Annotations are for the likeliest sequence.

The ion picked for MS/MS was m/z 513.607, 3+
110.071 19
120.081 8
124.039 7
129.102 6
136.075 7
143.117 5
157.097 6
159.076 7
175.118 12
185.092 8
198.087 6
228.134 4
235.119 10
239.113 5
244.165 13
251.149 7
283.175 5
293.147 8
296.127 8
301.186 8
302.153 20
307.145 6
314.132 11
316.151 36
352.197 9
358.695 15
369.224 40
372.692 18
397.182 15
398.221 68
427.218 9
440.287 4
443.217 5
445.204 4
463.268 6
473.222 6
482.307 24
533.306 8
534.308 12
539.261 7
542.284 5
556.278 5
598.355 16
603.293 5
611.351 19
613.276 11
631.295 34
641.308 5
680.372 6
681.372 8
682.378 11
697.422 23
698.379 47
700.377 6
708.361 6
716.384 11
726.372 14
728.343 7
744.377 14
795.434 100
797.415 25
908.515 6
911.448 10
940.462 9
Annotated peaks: y1 = 175.118, y3 = 369.224, y4 = 482.307, y5 = 611.351, y6 = 698.379, y7 = 795.434, y7^2 = 398.221, y8 = 908.515, b2 = 159.076, b4 = 397.182, b6 = 631.295, b6^2 = 316.151, b7 = 744.377, b7^2 = 372.692, y3-17 = 352.197, y6-18 = 680.372, b6-18 = 613.276, b6-18^2 = 307.145, b7-18 = 726.372, a7 = 716.384, int. PS-28 = 157.097, int. PS = 185.092, int. PH = 235.119, int. HT = 239.113, int. HL = 251.149, int. PSE = 314.132, int. LPSE = 427.218, int. HTPH = 473.222, imm. H = 110.071
Ranked matches:
1. ASHTPHLPSELPPR | firm, 99%
Elemental formula: C68H107N21O20
Calculated monoisotopic mass: 1537.8001 Da
Share of listed intensity explained: 65%
Cleavages seen: 9 of 13
Organism: Homo sapiens
Observed mass: 1537.799 Da
Residues whose order the peaks leave open: A1-S2, H3-T4, P5-H6

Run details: Species sampled: Homo sapiens. Fragmented using HCD.